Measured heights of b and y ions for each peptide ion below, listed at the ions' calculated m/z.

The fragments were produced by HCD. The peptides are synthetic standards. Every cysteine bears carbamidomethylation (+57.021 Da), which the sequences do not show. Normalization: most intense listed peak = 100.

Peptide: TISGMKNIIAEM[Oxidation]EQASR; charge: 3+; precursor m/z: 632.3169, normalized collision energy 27
175.119	7	y1
215.139	22	b2
262.151	5	y2
333.188	7	y3
423.231	5	b8²⁺
433.687	2	y7²⁺
461.247	10	y4
469.206	7	y8²⁺
525.748	2	y9²⁺
590.289	17	y5
618.328	2	b6
717.852	37	b13²⁺
732.371	12	b7
737.325	17	y6
797.390	7	y14²⁺
840.906	100	y15²⁺
845.455	41	b8
866.367	20	y7
937.404	46	y8
958.539	7	b9
1029.576	7	b10
1050.488	10	y9

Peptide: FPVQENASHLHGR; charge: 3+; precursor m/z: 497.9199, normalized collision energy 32
175.119	8	y1
185.103	3	y3²⁺
232.140	27	y2
241.645	3	y4²⁺
245.128	27	b2
310.175	18	y5²⁺
344.197	5	b3
353.691	10	y6²⁺
369.199	69	y3
389.209	6	y7²⁺
446.231	23	y8²⁺
472.255	3	b4
482.283	52	y4
505.738	6	b9²⁺
510.752	39	y9²⁺
574.781	100	y10²⁺
601.298	3	b5
619.342	29	y5
624.316	98	y11²⁺
672.842	39	y12²⁺
706.374	24	y6
715.341	3	b6
777.411	11	y7
786.378	3	b7
873.410	5	b8
891.454	21	y8
1020.497	23	y9
1148.556	5	y10

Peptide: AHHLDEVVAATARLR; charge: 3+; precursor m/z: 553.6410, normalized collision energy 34
175.119	43	y1
209.103	57	b2
288.203	5	y2
308.698	1	y5²⁺
344.217	2	y6²⁺
346.162	12	b3
379.735	3	y7²⁺
429.269	3	y8²⁺
451.230	2	b8²⁺
459.246	1	b4
478.804	6	y9²⁺
543.325	25	y10²⁺
600.838	35	y11²⁺
616.389	6	y5
657.380	64	y12²⁺
686.360	7	b13²⁺
687.426	8	y6
703.316	2	b6
725.910	100	y13²⁺
742.902	3	b14²⁺
758.463	6	y7
794.439	2	y14²⁺
802.384	3	b7
857.532	3	y8
1200.670	3	y11

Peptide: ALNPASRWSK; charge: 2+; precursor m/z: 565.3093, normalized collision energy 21
147.113	5	y1
185.128	23	b2
234.145	4	y2
299.171	28	b3
396.224	1	b4
416.227	27	y7²⁺
420.224	2	y3
473.249	100	y8²⁺
492.257	1	b9²⁺
529.791	8	y9²⁺
576.325	2	y4
663.357	5	y5
710.394	2	b7
734.394	4	y6
831.447	72	y7
896.474	4	b8
945.490	14	y8
983.506	7	b9

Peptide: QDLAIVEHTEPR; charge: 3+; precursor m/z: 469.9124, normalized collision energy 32
175.119	11	y1
244.093	10	b2
272.172	100	y2
320.164	49	y5²⁺
357.177	3	b3
384.685	22	y6²⁺
401.214	10	y3
428.214	3	b4
434.220	46	y7²⁺
490.762	32	y8²⁺
502.262	55	y4
526.280	35	y9²⁺
582.822	7	y10²⁺
639.321	50	y5
640.336	16	y11²⁺
768.363	48	y6
867.432	39	y7
980.516	8	y8
1051.553	3	y9

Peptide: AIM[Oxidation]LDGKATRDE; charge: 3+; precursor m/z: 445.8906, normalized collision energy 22
185.128	23	b2
332.164	7	b3
388.698	22	y7²⁺
502.754	18	y9²⁺
520.236	1	y4
560.275	2	b5
576.272	100	y10²⁺
591.273	3	y5
632.814	5	y11²⁺

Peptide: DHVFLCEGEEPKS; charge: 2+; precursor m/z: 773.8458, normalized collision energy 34
234.145	6	y2
253.093	100	b2
331.198	23	y3
352.162	47	b3
460.240	2	y4
499.230	13	b4
612.314	6	b5
646.304	5	y6
772.345	2	b6
775.347	2	y7
901.387	1	b7
935.378	5	y8
958.409	1	b8
1048.462	4	y9
1087.451	3	b9
1195.530	9	y10
1216.494	2	b10
1294.598	4	y11

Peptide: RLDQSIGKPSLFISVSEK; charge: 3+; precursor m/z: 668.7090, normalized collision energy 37
147.113	38	y1
270.192	8	b2
275.148	2	y5²⁺
276.155	15	y2
363.187	58	y3
385.219	76	b3
462.256	21	y4
498.285	18	b9²⁺
513.278	27	b4
541.801	2	b10²⁺
549.288	64	y5
553.808	15	y10²⁺
598.343	5	b11²⁺
600.310	85	b5
617.856	2	y11²⁺
646.366	4	y12²⁺
662.372	37	y6
671.878	9	b12²⁺
713.394	68	b6
728.420	6	b13²⁺
770.416	85	b7
771.936	3	b14²⁺
809.440	45	y7
810.454	23	y15²⁺
898.510	100	b8
922.524	22	y8
1009.556	35	y9
1106.609	52	y10
1342.748	2	b12

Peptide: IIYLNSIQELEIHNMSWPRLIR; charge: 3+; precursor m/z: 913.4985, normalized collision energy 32
175.119	20	y1
227.175	45	b2
390.239	20	b3
655.351	16	y10²⁺
711.893	10	y11²⁺
776.414	14	y12²⁺
832.956	20	y13²⁺
897.478	27	y14²⁺
961.507	46	y15²⁺
1018.049	31	y16²⁺
1061.565	39	y17²⁺
1118.586	80	y18²⁺
1175.128	52	y19²⁺
1256.660	100	y20²⁺
1309.695	8	y10
1313.202	10	y21²⁺

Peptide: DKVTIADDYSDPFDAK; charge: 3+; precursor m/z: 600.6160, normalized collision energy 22
147.113	3	y1
218.150	10	y2
244.129	8	b2
289.153	29	y5²⁺
314.687	4	b6²⁺
333.177	5	y3
343.198	7	b3
346.666	8	y6²⁺
372.200	4	b7²⁺
390.182	8	y7²⁺
429.714	12	b8²⁺
444.245	11	b4
471.714	17	y8²⁺
480.245	4	y4
511.245	6	b9²⁺
529.227	3	y9²⁺
554.761	9	b10²⁺
557.329	30	b5
577.298	85	y5
586.741	4	y10²⁺
612.275	7	b11²⁺
622.259	4	y11²⁺
628.366	15	b6
678.801	3	y12²⁺
692.325	43	y6
743.393	13	b7
779.357	100	y7
791.849	1	b14²⁺
858.420	62	b8
942.420	15	y8
1021.484	10	b9
1057.447	6	y9
1108.516	2	b10
1172.474	4	y10
1223.543	5	b11

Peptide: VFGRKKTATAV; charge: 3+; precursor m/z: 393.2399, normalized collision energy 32
118.086	100	y1
189.123	27	y2
247.144	9	b2
358.732	8	b6²⁺
359.727	3	y7²⁺
409.256	5	b7²⁺
444.774	13	b8²⁺
460.267	10	b4
466.288	20	y9²⁺
495.298	19	b9²⁺
530.817	47	b10²⁺
539.822	60	y10²⁺
588.362	4	b5
716.457	9	b6
817.504	4	b7
888.541	10	b8

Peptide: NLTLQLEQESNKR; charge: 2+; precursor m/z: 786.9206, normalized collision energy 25
175.119	14	y1
228.134	42	b2
303.214	5	y2
329.182	29	b3
417.257	5	y3
442.266	9	b4
504.289	19	y4
566.291	12	y9²⁺
570.325	17	b5
622.833	31	y10²⁺
633.331	15	y5
673.357	100	y11²⁺
683.409	14	b6
729.899	12	y12²⁺
761.390	35	y6
812.451	8	b7
890.433	50	y7
940.510	3	b8
1003.517	49	y8
1069.552	4	b9
1131.575	49	y9
1244.659	26	y10
1345.707	21	y11
1398.722	3	b12